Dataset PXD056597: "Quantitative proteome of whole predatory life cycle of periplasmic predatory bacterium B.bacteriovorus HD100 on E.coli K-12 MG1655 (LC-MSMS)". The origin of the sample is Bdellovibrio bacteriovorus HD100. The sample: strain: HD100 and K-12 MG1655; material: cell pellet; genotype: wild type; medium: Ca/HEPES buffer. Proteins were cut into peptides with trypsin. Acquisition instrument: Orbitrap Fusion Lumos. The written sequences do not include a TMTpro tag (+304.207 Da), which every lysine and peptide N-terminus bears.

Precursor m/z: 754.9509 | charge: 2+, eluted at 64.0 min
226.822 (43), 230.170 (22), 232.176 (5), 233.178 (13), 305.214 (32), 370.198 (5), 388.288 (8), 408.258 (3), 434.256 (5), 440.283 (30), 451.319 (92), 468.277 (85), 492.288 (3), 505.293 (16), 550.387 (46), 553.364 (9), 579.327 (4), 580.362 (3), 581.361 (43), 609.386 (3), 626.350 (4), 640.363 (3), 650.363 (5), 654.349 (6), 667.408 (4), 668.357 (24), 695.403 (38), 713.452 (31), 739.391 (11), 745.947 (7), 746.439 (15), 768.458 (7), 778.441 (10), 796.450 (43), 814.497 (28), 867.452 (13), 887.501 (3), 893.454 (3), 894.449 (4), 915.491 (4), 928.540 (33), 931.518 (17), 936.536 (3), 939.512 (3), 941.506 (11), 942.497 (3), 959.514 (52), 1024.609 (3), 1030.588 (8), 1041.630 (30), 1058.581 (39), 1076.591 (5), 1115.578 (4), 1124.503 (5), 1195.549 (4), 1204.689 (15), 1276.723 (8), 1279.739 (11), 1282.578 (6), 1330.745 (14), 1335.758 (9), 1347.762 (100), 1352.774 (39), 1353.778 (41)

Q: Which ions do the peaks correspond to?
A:
- 305.214: cleaved tag
- 440.283: a1
- 451.319: y1
- 468.277: b1
- 550.387: y2
- 553.364: a2
- 581.361: b2
- 667.408: a3
- 695.403: b3
- 713.452: y3
- 745.947: parent-H2O^2+
- 746.439: parent-NH3^2+
- 768.458: a4
- 778.441: b4-H2O
- 796.450: b4
- 814.497: y4
- 928.540: y5
- 931.518: a5
- 941.506: b5-H2O
- 959.514: b5
- 1030.588: a6
- 1041.630: y6
- 1058.581: b6

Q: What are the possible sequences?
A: YLNTYVK (confidence 0.99)
Apparently also in the isolation window: EAYAQLSADDENASFAVR (3+, m/z 754.37): y4 492.288, b2 505.293, y5 579.327, y6 650.363, b3 668.357, b4 739.391, b5 867.452